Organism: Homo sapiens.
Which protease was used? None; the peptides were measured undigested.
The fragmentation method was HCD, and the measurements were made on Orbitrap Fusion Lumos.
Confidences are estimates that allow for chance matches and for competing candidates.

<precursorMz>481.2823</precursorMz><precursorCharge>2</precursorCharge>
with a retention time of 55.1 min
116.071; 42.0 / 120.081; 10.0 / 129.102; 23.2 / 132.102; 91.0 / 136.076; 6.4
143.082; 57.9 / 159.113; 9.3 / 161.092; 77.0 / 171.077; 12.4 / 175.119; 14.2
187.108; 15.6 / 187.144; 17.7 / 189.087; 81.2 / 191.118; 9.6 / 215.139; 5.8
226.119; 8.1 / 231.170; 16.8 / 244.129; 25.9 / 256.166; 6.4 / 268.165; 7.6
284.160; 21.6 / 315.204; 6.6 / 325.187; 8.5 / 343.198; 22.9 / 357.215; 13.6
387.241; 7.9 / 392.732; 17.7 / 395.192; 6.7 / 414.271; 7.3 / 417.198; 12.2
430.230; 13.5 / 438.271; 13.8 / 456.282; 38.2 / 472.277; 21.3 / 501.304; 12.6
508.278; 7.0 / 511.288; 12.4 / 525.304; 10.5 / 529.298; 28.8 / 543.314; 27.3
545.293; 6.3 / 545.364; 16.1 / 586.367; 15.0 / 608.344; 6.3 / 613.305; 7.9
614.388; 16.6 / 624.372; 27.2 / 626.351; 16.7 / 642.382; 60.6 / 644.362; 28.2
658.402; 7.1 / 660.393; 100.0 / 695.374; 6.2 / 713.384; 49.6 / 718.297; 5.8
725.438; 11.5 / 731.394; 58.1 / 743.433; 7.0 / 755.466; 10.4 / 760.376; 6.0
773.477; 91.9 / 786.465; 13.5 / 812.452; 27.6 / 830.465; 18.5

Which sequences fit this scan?
STIDKVSVL (confident, 99%)

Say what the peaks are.
132.10	y1
231.17	y2
545.36	y5
660.39	y6
773.48	y7
387.24	y7^2
189.09	b2
417.20	b4
545.29	b5
644.36	b6
731.39	b7
830.47	b8
642.38	y6-H2O
755.47	y7-H2O
171.08	b2-H2O
284.16	b3-H2O
626.35	b6-H2O
713.38	b7-H2O
812.45	b8-H2O
161.09	a2
472.28	prec-H2O^2
159.11	VS-CO internal
187.11	VS internal
187.14	TI-CO internal
215.14	TI internal
244.13	DK internal
315.20	KVS internal
343.20	DKV internal
357.22	IDK internal
414.27	KVSV internal
430.23	DKVS internal
456.28	IDKV internal

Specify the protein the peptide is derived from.
Prolyl 4-hydroxylase subunit alpha-1 (P4HA1, P13674), residues 200 to 208.

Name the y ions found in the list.
y1, y2, y5, y6 and y7.